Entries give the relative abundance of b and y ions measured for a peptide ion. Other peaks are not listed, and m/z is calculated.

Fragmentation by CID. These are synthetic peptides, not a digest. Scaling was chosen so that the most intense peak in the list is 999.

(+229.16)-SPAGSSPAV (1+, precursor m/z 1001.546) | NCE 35
<pre>
317.2022=90 b1
373.2082=10 y4
485.2921=120 b3
542.3136=120 b4
629.3456=360 b5
685.3515=689 y8
716.3776=999 b6
813.4304=20 b7
884.4675=370 b8
</pre>

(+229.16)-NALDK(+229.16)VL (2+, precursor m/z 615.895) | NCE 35
<pre>
231.1703=30 y2
344.2131=170 b1
415.2502=180 b2
500.8132=589 b5 2+
528.3343=160 b3
550.3474=589 b6 2+
588.4282=999 y3
643.3613=929 b4
703.4551=130 y4
816.5392=170 y5
887.5764=240 y6
1000.6191=40 b5
</pre>

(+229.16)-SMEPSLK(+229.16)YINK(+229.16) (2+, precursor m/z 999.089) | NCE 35
<pre>
317.2022=100 b1
376.2757=210 y1
448.2427=150 b2
490.3187=180 y2
562.3656=50 y5 2+
577.2853=609 b3
603.4027=150 y3
616.3597=100 b7 2+
618.9077=40 y6 2+
662.4236=40 y7 2+
674.3381=40 b4
697.8914=90 b8 2+
710.9500=999 y8 2+
754.4333=120 b9 2+
761.3701=90 b5
766.4661=400 y4
775.4713=90 y9 2+
811.4548=360 b10 2+
840.9916=140 y10 2+
874.4542=100 b6
1123.7240=190 y5
1231.7120=230 b7
1236.8080=70 y6
1323.8401=60 y7
1394.7754=140 b8
1420.8928=789 y8
1507.8595=150 b9
1549.9354=70 y9
1621.9023=110 b10
1680.9758=40 y10
</pre>

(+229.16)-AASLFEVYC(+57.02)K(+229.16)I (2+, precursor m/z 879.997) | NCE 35
<pre>
301.2073=50 b1
372.2444=90 b2
456.2647=30 y5 2+
459.2765=120 b3
489.3598=110 y2
520.7860=10 y6 2+
572.3605=140 b4
594.3203=30 y7 2+
649.3904=190 y3
650.8622=60 y8 2+
694.3783=60 y9 2+
719.4290=170 b5
729.8969=70 y10 2+
812.4538=340 y4
814.4495=420 b10 2+
848.4716=999 b6
911.5222=150 y5
947.5400=220 b7
1040.5648=190 y6
1110.6033=100 b8
1187.6332=210 y7
1270.6339=40 b9
1300.7173=110 y8
1387.7493=120 y9
1458.7864=110 y10
</pre>

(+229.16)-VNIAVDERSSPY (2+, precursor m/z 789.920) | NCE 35
<pre>
279.1339=40 y2
329.2386=40 b1
443.2816=80 b2
556.3656=90 b3
563.8245=60 b8 2+
607.3406=30 b9 2+
609.2991=100 y5
627.4027=130 b4
650.8566=60 b10 2+
699.3829=50 b11 2+
726.4711=120 b5
738.3417=999 y6
841.4981=989 b6
853.3687=50 y7
952.4371=50 y8
970.5406=70 b7
1023.4742=120 y9
1136.5582=30 y10
1250.6012=110 y11
1300.7058=20 b10
</pre>

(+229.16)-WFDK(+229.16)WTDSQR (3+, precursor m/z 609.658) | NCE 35
<pre>
175.1190=20 y1
303.1775=10 y2
390.2096=599 y3
416.2495=50 b1
505.2365=20 y4
518.3051=100 b4 2+
563.3179=30 b2
575.3143=559 y7 2+
632.8278=30 y8 2+
661.8685=50 b6 2+
678.3448=390 b3
719.3820=999 b7 2+
762.8980=90 b8 2+
792.3635=30 y6
826.9273=170 b9 2+
</pre>

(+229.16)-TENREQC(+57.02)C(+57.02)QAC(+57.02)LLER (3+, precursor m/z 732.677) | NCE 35
<pre>
304.1616=60 y2
331.2179=180 b1
365.7059=90 b4 2+
417.2456=90 y3
430.2272=60 b5 2+
445.2317=50 y7 2+
460.2605=280 b2
494.2565=100 b6 2+
525.2469=30 y8 2+
530.3297=190 y4
574.3034=230 b3
605.2623=50 y9 2+
654.2871=220 b8 2+
669.2916=90 y10 2+
690.3604=330 y5
718.3164=370 b9 2+
753.8350=350 b10 2+
761.3975=340 y6
811.8635=120 y12 2+
833.8503=919 b11 2+
859.4471=50 b5
868.8849=929 y13 2+
889.4560=230 y7
890.3923=709 b12 2+
933.4062=180 y14 2+
946.9344=420 b13 2+
987.5057=40 b6
1011.4557=999 b14 2+
1049.4867=180 y8
1147.5364=20 b7
1209.5173=110 y9
1307.5670=80 b8
1337.5759=50 y10
1435.6256=10 b9
1466.6185=50 y11
1506.6627=10 b10
1865.8051=10 y14
</pre>

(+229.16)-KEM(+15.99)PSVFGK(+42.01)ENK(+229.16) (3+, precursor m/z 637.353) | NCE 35
<pre>
317.6752=30 b3 2+
358.2652=30 b1
366.2016=20 b4 2+
376.2757=410 y1
395.2370=120 y4 2+
409.7176=60 b5 2+
423.7478=210 y5 2+
459.2518=330 b6 2+
487.3078=130 b2
490.3187=599 y2
497.2820=579 y6 2+
532.7860=450 b7 2+
546.8162=100 y7 2+
561.2968=210 b8 2+
590.3322=70 y8 2+
619.3613=809 y3
646.3495=719 b9 2+
710.8708=999 b10 2+
712.3763=320 y10 2+
731.3959=50 b4
767.8923=460 b11 2+
776.8976=80 y11 2+
789.4668=130 y4
818.4280=130 b5
846.4882=529 y5
917.4964=260 b6
993.5566=340 y6
1064.5648=120 b7
1092.6251=40 y7
1121.5863=40 b8
</pre>